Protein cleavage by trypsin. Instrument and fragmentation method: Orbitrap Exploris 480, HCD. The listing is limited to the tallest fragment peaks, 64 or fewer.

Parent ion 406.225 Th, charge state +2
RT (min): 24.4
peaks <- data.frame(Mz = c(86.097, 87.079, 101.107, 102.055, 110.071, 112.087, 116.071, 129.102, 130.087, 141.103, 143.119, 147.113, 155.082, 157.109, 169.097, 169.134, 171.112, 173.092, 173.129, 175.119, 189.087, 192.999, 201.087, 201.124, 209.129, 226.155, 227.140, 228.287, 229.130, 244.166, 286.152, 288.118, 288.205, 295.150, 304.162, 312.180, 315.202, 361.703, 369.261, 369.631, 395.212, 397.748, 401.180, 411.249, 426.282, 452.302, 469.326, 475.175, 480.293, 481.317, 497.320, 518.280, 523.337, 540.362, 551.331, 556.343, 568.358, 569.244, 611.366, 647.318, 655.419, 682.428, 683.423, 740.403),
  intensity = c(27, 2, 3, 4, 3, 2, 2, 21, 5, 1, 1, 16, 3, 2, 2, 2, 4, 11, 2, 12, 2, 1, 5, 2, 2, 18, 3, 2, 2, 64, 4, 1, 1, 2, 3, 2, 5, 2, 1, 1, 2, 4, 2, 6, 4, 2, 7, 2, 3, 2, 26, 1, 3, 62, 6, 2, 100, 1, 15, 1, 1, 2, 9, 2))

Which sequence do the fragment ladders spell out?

Precursor (2+) at m/z 406.225: neutral mass 810.435 Da.

Start at 19.018 (water plus a proton) and follow the y series from the C-terminus:
y1 175.119: +156.101 = R
y2 312.180: +137.061 = H
y3 411.249: +99.069 = V
y5 611.366: +200.117 = possibly L/I + S, or T + V
y6 740.403: +129.037 = E
Step from the last y ion to MH+: 71.04 = A

b ladder from the N-terminus, baseline proton = 1.007:
b2 201.087: +200.080 = possibly A + E
b3 288.118: +87.031 = S

Joining the ladders at b 288.118 and y 411.249: 113.08 = L/I

It matches AESLVHR, which is 810.435 Da by calculation. The steps do not tell L from I, so the letters chosen there are not shown by the ladders.

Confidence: firm, 98%
Matched peaks: 86.097 imm L/I, 102.055 imm E, 110.071 imm H, 112.087 imm R-NH3, 157.109 y1-H2O, 173.092 a2, 175.119 y1, 201.087 b2, 288.118 b3, 295.150 y2-NH3, 312.180 y2, 361.703 y6-H2O^2, 411.249 y3, 611.366 y5, 740.403 y6